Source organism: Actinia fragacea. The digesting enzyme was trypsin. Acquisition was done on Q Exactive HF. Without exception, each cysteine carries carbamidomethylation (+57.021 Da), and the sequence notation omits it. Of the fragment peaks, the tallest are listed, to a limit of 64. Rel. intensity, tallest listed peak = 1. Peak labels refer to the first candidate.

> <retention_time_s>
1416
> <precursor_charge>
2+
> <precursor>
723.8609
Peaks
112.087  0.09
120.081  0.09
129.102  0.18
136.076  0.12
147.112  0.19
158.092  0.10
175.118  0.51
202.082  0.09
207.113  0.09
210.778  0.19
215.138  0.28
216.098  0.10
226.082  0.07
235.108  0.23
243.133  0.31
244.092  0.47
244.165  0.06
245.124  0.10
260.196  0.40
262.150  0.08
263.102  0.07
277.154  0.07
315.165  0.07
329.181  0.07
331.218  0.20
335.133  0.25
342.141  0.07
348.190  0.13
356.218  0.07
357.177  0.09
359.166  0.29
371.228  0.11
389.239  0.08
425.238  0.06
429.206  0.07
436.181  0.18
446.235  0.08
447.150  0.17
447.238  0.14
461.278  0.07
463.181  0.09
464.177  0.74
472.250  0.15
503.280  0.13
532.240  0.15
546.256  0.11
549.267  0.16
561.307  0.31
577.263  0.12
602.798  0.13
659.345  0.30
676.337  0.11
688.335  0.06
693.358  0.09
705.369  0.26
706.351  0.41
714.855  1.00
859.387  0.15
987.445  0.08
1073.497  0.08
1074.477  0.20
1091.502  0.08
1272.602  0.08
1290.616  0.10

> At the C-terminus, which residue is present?
The residue is arginine (R).

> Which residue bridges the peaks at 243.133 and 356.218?
Gap: 113.085 | Match: leucine or isoleucine (L/I) | Residue mass: 113.084

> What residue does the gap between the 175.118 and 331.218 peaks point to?
With a residue mass of 156.101, arginine (R) matches the gap of 156.100.

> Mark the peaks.
ion	m/z
y(1) +R	175.118
y(2) +R	331.218
y(4) +TE	561.307
y(5) +D	676.337
y(9)	1091.502
y(9)^2+	546.256
y(10)^2+ +L	602.798
y(11)^2+ +L	659.345
b(2) +EL	243.133
b(3) +L	356.218
b(11)	1272.602
y(1)-NH3	158.092
y(7)-NH3	859.387
y(9)-H2O	1073.497
y(9)-NH3	1074.477
b(4)-H2O	425.238
a(2)	215.138
prec-H2O^2+	714.855
int(LSQ)	329.181
Imm-R-NH3	112.087

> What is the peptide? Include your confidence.
ELLSQAEDTERR
Certainty: almost certain, 99%
Not ruled out: -

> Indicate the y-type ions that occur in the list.
y1, y2, y4, y5, y9, y10 and y11.

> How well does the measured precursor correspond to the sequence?
Compared with the calculated m/z (723.8628), the error amounts to -2.6 ppm.

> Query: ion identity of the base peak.
m/z 714.855 is labelled prec-H2O^2+, which refers to the whole peptide after loss of water.

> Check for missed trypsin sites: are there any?
1 found, after R11.